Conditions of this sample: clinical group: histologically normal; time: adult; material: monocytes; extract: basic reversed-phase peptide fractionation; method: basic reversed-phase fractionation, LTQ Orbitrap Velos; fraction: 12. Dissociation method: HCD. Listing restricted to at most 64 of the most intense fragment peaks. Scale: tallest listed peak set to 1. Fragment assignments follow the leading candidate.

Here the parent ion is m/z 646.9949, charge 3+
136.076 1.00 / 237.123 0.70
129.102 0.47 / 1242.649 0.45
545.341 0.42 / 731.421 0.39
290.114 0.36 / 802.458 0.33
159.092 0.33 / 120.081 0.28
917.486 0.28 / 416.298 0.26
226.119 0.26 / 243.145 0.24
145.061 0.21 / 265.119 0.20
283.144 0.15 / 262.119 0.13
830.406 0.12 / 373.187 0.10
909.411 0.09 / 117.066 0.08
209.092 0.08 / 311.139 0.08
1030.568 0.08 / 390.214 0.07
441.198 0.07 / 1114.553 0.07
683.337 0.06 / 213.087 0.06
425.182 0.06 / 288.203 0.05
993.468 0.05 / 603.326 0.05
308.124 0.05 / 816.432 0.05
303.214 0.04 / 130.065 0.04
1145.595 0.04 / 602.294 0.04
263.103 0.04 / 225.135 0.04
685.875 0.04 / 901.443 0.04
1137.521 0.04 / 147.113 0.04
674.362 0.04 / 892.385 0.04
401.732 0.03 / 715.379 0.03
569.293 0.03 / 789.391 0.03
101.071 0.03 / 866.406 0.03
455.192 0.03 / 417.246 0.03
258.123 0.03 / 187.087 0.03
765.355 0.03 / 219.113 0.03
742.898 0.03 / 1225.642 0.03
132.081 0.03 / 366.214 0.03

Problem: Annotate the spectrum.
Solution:
y(1) +K: 147.113
y(2) +R: 303.214
y(3) +L: 416.298
y(4) +E: 545.341
y(5) +W: 731.421
y(5)++: 366.214
y(6) +A: 802.458
y(6)++: 401.732
y(7) +D: 917.486
y(8) +I: 1030.568
y(9) +D: 1145.595
y(10) +P: 1242.649
y(11)++ +K: 685.875
y(12)++ +N: 742.898
y(13)++ +F: 816.432
b(1) +[+43.0058]-T: 145.061
b(2) +Y: 308.124
b(3) +F: 455.192
b(7): 909.411
b(9) +ID: 1137.521
y(1)-H2O: 129.102
b(2)-H2O: 290.114
b(7)-NH3: 892.385
a(1): 117.066
internal PD: 213.087
internal NK: 243.145
internal AW: 258.123
internal FN: 262.119
internal YF-CO: 283.144
internal YF: 311.139
internal FNK: 390.214
internal YFN: 425.182
internal PDID: 441.198
Imm-F: 120.081
Imm-Y: 136.076
Imm-W: 159.092

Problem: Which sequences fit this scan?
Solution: [+43.0058]-TYFNKPDIDAWELRK
Assignment confidence: 99%

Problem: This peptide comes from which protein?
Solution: Cytochrome c oxidase subunit 5A, mitochondrial (COX5A, P20674), residues 58 to 72.

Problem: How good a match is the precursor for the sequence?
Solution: Calc. m/z 646.9951, error -0.4 ppm.

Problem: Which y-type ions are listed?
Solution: y1, y2, y3, y4, y5, y6, y7, y8, y9, y10, y11, y12 and y13.

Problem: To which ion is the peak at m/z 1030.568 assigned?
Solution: It is y(8) at m/z 1030.568: the last 8 residues (IDAWELRK), charge 1+.